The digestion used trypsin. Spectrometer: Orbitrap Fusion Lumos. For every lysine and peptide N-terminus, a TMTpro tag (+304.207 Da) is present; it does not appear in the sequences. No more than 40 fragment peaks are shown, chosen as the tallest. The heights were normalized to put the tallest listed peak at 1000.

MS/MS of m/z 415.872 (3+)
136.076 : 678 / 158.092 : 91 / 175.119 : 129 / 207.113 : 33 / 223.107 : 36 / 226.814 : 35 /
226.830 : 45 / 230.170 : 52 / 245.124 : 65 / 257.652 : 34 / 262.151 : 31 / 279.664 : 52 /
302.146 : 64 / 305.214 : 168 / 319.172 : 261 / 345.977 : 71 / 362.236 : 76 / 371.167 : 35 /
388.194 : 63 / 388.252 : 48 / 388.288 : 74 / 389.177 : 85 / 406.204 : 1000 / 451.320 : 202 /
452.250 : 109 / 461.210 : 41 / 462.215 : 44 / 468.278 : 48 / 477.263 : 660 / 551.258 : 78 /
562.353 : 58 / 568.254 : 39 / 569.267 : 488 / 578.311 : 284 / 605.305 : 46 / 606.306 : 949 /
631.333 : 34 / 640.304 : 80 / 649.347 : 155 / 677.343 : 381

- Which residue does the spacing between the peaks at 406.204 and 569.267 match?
  Between the peaks lies a gap of 163.063, matching tyrosine (Y), for which the residue mass is 163.063.

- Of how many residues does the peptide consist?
  9 residues long.

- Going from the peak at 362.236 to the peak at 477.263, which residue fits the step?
  For a gap of 115.027, the match is aspartate (D), with residue mass 115.027.

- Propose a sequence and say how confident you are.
  * GDEAYSGSR	99%

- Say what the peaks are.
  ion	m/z
imm(Y)	136.076
y1-NH3	158.092
y1	175.119
y2-NH3	245.124
y2	262.151
y3-NH3	302.146
tag ion	305.214
y3	319.172
b1	362.236
y4-H2O	388.194
y4-NH3	389.177
y4	406.204
b2	477.263
y5-H2O	551.258
y5	569.267
a3	578.311
b3	606.306
y6	640.304
a4	649.347
b4	677.343